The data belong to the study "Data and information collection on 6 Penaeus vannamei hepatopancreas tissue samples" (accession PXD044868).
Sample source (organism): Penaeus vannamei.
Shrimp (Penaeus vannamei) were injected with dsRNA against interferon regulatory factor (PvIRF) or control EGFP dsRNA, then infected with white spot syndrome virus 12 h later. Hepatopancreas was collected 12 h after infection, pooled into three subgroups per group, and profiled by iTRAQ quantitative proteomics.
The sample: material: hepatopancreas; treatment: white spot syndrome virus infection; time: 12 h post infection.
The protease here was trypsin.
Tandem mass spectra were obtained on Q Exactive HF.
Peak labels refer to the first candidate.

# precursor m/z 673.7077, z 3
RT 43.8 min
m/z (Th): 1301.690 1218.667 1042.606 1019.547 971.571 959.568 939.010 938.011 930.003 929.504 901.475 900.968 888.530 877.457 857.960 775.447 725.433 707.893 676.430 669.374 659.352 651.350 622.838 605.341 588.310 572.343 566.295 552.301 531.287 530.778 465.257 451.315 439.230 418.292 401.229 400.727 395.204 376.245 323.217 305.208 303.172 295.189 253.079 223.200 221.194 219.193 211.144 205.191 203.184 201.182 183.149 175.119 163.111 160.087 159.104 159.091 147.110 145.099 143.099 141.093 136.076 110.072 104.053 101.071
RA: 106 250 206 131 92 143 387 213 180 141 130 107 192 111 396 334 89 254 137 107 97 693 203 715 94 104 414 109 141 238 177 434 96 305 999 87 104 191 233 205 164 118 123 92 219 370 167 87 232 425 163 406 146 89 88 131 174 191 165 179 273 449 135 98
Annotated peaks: 175.119 [y1 +R] | 395.204 [y3 +YG] | 605.341 [y5 +PL] | 303.172 [y5²⁺] | 775.447 [y7 +GI] | 888.530 [y8 +L] | 959.568 [y9 +A] | 1218.667 [y11 +QM] | 295.189 [b3²⁺ +[iTRAQ8plex]-GAR] | 401.229 [b5²⁺ +PD] | 929.504 [b6 +Q] | 465.257 [b6²⁺] | 530.778 [b7²⁺ +M] | 566.295 [b8²⁺ +A] | 622.838 [b9²⁺ +L] | 1301.690 [b10 +G] | 651.350 [b10²⁺] | 707.893 [b11²⁺ +I] | 588.310 [y5-NH3] | 572.343 [b3-NH3] | 183.149 [int IP-CO] | 211.144 [int IP] | 101.071 [Q immonium] | 104.053 [M immonium] | 136.076 [Y immonium]
Top candidate: [iTRAQ8plex]-GARPDQMALGIPLYGR, 99%
Precursor error: -1.3 ppm; Bonds covered: 10 of 15; Measured neutral mass: 2018.101 Da; Order not fixed by the main ion series: G1-R3, P4-D5, P12-L13, Y14-G15